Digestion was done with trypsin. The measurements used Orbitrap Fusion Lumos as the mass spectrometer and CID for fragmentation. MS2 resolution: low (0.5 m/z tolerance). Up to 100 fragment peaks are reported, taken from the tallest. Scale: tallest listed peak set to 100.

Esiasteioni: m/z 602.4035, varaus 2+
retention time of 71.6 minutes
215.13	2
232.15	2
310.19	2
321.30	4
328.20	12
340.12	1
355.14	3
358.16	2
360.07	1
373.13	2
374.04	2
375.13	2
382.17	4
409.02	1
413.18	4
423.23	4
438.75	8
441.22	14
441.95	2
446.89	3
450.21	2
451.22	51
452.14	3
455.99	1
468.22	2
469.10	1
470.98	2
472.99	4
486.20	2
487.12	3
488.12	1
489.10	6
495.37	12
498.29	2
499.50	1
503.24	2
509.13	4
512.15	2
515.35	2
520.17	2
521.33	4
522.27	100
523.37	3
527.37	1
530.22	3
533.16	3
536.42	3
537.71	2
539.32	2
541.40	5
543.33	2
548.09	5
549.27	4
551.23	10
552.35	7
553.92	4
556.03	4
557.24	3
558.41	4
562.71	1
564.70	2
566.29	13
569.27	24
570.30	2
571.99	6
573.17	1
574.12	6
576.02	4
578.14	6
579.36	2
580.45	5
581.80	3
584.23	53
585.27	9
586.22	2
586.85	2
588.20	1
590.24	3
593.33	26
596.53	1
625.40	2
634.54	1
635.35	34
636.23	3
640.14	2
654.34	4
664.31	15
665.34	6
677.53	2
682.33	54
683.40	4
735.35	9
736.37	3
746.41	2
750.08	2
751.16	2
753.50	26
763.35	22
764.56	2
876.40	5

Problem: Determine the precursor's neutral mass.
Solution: The calculation (m/z − 1.00728) × 2 returns 1202.792 Da.

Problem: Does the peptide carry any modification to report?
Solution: Yes, it bears a TMTpro tag on K8.

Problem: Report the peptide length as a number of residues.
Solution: Residue count: 8.

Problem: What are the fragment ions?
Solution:
- b2, 215.13
- b3, 328.20
- b4-H2O, 423.23
- b4, 441.22
- y1, 451.22
- y1 13C, 452.14
- y6 2+, 495.37
- y2, 522.27
- y2 13C, 523.37
- b5-H2O, 551.23
- b5, 569.27
- b5 13C, 570.30
- p-H2O 2+, 593.33
- y3, 635.35
- y3 13C, 636.23
- b6-H2O, 664.31
- b6, 682.33
- b6 13C, 683.40
- b7-H2O, 735.35
- b7, 753.50
- y4, 763.35
- y5, 876.40

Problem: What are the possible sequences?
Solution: TLLLQIAK[TMTpro]
Probability correct: 0.99

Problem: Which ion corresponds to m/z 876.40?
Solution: m/z 876.40 = y5; the last 5 residues (LQIAK), charge 1+.

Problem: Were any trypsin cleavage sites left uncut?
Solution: No missed sites.

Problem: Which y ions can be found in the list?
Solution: y1, y2, y3, y4, y5 and y6.

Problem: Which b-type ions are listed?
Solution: b2, b3, b4, b5, b6 and b7.